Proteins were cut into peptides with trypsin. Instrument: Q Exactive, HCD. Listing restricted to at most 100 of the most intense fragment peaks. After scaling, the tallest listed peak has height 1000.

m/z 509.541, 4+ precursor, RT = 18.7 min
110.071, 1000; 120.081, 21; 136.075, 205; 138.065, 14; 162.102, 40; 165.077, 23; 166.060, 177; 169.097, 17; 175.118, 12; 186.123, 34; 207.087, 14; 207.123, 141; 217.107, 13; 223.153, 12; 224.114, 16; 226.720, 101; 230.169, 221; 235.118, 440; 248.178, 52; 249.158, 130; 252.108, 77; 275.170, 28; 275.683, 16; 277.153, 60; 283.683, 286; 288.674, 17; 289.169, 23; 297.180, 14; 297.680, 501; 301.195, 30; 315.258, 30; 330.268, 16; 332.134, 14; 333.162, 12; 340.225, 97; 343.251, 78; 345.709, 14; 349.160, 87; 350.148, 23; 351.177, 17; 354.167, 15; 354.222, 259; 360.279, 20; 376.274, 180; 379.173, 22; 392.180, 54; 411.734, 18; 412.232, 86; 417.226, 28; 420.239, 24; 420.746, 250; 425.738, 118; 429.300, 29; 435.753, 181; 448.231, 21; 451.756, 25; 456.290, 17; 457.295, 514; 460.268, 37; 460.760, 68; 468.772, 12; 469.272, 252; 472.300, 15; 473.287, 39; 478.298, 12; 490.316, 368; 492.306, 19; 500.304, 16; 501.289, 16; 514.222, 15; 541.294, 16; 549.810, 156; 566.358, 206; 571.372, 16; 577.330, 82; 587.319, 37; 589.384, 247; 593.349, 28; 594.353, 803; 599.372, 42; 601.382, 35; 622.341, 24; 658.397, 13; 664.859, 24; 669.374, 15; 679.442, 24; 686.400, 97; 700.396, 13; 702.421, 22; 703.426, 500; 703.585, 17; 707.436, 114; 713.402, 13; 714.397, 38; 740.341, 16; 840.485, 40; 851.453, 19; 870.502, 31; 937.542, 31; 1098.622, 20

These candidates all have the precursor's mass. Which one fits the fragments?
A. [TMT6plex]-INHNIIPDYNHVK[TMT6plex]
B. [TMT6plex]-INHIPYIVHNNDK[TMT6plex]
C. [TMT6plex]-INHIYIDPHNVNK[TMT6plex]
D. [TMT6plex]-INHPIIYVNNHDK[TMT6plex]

The peptide is [TMT6plex]-INHIYIDPHNVNK[TMT6plex] (C).

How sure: 0.99
Peak labels:
immonium H: 110.07
b3+: 594.35
b2+: 457.30
b3++: 297.68
y4+: 703.43
int(PH): 235.12
y2+: 490.32
b4++: 354.22
y6++: 469.27
y5++: 420.75
y3+: 589.38
intact tag: 230.17
a3+: 566.36
immonium Y: 136.08
b5++: 435.75
y1+: 376.27
b7++: 549.81
int(PH-CO): 207.12
int(IY-CO): 249.16
b4+: 707.44
y4-NH3+: 686.40
int(PHN): 349.16
y5-NH3++: 412.23
b3-NH3+: 577.33
b1+: 343.25
int(NH): 252.11
y6-NH3++: 460.76
int(IY): 277.15
int(YID): 392.18
y5+: 840.49
y2-NH3+: 473.29
y6+: 937.54
b5+: 870.50
a1+: 315.26
a2+: 429.30
y9++: 664.86
a4+: 679.44
int(DPH): 350.15
b3-NH3++: 289.17
int(PHNV): 448.23
b3-H2O++: 288.67
int(HNV): 351.18
y3-H2O+: 571.37
int(NH-CO): 224.11
b7-NH3++: 541.29
y2-H2O+: 472.30
b4-NH3++: 345.71